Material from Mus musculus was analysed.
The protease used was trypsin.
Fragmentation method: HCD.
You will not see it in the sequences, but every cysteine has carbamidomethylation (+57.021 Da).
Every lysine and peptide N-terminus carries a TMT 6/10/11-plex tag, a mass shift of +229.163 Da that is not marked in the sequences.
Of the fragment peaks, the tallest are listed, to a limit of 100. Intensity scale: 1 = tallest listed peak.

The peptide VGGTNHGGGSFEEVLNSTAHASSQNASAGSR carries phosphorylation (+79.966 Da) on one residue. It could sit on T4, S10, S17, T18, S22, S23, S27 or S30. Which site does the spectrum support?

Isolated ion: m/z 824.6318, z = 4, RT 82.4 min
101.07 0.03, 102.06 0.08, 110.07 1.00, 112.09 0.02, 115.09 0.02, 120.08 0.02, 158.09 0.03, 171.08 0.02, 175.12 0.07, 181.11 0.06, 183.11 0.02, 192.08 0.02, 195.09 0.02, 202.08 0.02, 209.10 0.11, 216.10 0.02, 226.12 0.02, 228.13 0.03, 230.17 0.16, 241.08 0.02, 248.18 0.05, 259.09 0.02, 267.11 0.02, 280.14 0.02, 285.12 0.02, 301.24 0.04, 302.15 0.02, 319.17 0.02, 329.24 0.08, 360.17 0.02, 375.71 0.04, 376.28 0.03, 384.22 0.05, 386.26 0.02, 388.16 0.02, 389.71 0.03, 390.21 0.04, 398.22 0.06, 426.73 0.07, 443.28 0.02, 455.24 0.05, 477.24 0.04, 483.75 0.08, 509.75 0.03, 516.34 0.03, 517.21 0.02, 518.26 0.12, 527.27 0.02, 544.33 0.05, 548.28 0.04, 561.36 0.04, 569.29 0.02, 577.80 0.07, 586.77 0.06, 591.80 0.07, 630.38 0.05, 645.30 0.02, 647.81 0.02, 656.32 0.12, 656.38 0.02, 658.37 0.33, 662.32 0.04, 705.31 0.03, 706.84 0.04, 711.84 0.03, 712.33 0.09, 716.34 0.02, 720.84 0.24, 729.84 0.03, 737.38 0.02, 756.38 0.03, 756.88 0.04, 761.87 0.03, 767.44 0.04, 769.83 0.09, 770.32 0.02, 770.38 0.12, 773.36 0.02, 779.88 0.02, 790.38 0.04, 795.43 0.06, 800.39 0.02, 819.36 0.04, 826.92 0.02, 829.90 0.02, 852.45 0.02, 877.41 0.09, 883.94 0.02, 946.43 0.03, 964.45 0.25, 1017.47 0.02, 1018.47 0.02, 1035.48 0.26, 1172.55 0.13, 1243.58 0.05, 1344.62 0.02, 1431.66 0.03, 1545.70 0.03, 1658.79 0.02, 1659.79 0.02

The ions b7++ at 426.73, b9++ at 483.75 and b5 at 658.37 fit S10 and not T4. b13++ at 769.83, b14++ at 819.36 and y16 at 1545.70 can be matched with the modification on S10, but not with it on S17. Putting the modification on S10 matches b13++ at 769.83, b14++ at 819.36 and y16 at 1545.70; putting it on T18 does not. Site assignment: S10 (VGGTNHGGGS[+79.9663]FEEVLNSTAHASSQNASAGSR).

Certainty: very strong, 99%
Ions assigned: 110.07 -> imm H, 658.37 -> b5, 1035.48 -> y11, 964.45 -> y10, 720.84 -> b13-H3PO4++, 230.17 -> intact tag, 1172.55 -> y12, 656.32 -> b12-H3PO4++, 518.26 -> b10-H3PO4++, 209.10 -> internal AH, 877.41 -> y9, 769.83 -> b13++, 102.06 -> imm E, 329.24 -> b1, 483.75 -> b9++, 591.80 -> b11-H3PO4++, 426.73 -> b7++, 175.12 -> y1, 398.22 -> b6++, 181.11 -> internal AH-CO, 795.43 -> b6, 586.77 -> y12++, 544.33 -> b4, 630.38 -> a5, 1243.58 -> y13, 455.24 -> b8++, 662.32 -> y7, 819.36 -> b14++, 477.24 -> y5, 301.24 -> a1, 790.38 -> y8, 548.28 -> y6, 390.21 -> y4, 767.44 -> a6, 101.07 -> imm Q, 228.13 -> internal LN, 389.71 -> b6-NH3++, 1545.70 -> y16, 158.09 -> y1-NH3, 946.43 -> y10-H2O, 1431.66 -> y15, 516.34 -> a4, 705.31 -> b12++, 826.92 -> b15-H3PO4++, 202.08 -> internal NS, 443.28 -> b3, 883.94 -> b16-H3PO4++, 259.09 -> internal EE, 716.34 -> y15++, 1344.62 -> y14, 1659.79 -> y17 iso1, 319.17 -> y3, 1018.47 -> y11-H2O iso1, 112.09 -> imm R-NH3, 216.10 -> internal TN, 195.09 -> internal HG, 120.08 -> imm F, 1017.47 -> y11-H2O, 773.36 -> y16++, 852.45 -> b7, 241.08 -> internal EE-H2O, 645.30 -> y7-NH3, 386.26 -> b2, 302.15 -> y3-NH3, 280.14 -> internal AHA, 829.90 -> y17++, 1658.79 -> y17